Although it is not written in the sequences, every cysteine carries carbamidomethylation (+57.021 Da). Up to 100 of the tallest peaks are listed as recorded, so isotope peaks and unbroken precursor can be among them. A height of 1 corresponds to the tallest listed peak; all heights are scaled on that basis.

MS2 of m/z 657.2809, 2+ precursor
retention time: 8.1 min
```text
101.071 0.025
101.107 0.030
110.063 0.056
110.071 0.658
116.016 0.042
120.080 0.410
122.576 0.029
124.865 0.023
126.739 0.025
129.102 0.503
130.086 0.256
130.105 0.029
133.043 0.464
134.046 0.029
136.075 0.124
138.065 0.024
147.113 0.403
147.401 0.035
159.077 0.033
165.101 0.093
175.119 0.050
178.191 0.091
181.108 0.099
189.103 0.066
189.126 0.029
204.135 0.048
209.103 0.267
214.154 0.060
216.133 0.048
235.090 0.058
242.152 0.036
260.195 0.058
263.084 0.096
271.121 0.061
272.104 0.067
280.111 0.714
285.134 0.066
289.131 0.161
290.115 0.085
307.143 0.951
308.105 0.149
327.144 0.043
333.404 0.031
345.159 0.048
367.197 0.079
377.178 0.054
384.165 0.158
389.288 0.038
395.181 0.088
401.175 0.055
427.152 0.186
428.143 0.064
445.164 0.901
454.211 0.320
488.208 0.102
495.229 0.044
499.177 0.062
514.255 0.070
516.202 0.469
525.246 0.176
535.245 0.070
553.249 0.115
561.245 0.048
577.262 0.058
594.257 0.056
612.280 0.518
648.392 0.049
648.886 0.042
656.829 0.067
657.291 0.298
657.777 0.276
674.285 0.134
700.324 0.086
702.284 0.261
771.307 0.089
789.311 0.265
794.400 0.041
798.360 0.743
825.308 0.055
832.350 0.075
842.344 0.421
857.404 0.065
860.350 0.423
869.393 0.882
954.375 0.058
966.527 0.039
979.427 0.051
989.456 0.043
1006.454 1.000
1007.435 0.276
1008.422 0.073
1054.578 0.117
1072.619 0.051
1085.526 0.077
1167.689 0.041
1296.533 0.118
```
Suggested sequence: CFHAWSAFCK, 99%
Modified residues: only the fixed ones; Elemental formula: C60H80N16O14S2; Explained intensity: 75%; Neutral mass: 1312.547 Da; Order not shown by the fragments: none
Peak labels: y8 = 1006.454 | y2 = 307.143 | b3 = 445.164 | y7 = 869.393 | y6 = 798.360 | a2 = 280.111 | Imm-H = 110.071 | y5 = 612.280 | y1-H2O = 129.102 | b4 = 516.202 | a1 = 133.043 | b7 = 860.350 | b7-H2O = 842.344 | Imm-F = 120.080 | y1 = 147.113 | y3 = 454.211 | internal HA = 209.103 | b6 = 789.311 | b5 = 702.284 | y1-NH3 = 130.086 | b3-H2O = 427.152 | y4 = 525.246 | y2-H2O = 289.131 | b2 = 308.105 | a5 = 674.285 | a4 = 488.208 | internal HA-CO = 181.108 | b6-H2O = 771.307 | internal HAW = 395.181 | y2-NH3 = 290.115 | a7 = 832.350 | internal FH = 285.134 | y9(2+) = 577.262 | internal SA = 159.077 | Imm-K = 101.107 | y1-H2O isotope = 130.105 | a1 isotope = 134.046

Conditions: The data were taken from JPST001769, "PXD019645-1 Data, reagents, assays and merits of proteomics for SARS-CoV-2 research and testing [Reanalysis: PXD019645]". The sample was digested using trypsin. What were the spectra measured on? Orbitrap Fusion Lumos.